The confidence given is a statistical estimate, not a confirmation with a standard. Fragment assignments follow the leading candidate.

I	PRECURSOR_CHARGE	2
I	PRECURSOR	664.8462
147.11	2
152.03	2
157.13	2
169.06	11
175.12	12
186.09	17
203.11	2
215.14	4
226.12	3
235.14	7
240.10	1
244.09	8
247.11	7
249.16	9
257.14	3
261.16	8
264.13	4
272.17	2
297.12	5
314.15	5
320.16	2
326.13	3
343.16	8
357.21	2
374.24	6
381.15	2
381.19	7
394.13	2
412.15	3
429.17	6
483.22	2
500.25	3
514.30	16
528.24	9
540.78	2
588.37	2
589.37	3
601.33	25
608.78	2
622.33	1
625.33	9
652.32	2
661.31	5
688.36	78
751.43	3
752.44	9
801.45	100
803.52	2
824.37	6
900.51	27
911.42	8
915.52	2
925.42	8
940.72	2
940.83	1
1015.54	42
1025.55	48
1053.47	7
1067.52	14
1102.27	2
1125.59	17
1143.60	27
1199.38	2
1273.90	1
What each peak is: b2-17 at 169.06, y1 at 175.12, b2 at 186.09, int. QD at 244.09, b3-17 at 297.12, b3 at 314.15, int. QDV at 343.16, b4-17 at 412.15, b4 at 429.17, a5 at 500.25, y4 at 514.30, b5 at 528.24, y5 at 601.33, y6 at 688.36, y7 at 801.45, y8 at 900.51, y9 at 1015.54, y10-18 at 1125.59, y10 at 1143.60
Call: GQQDVLSSPLER [99%]
Formula: C55H93N17O21
Monoisotopic mass: 1327.6732 Da
Precursor mass error: +3.5 ppm
Intensity explained: 65%
Bonds covered: 8 of 11
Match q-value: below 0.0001
Organism: Mus musculus
Measured neutral mass: 1327.678 Da

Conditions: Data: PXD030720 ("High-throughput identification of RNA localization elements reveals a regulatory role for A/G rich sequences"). Biological source: Mus musculus. Recorded for this sample: material: RNA pull-down eluate from differentiated neuronal cell lysate; extract: desthiobiotinylated RNA affinity purification. Proteolytic enzyme: trypsin. The spectra were recorded on Q Exactive HF. Processing: isotope clusters collapsed and converted to charge 1; other peaks left as measured.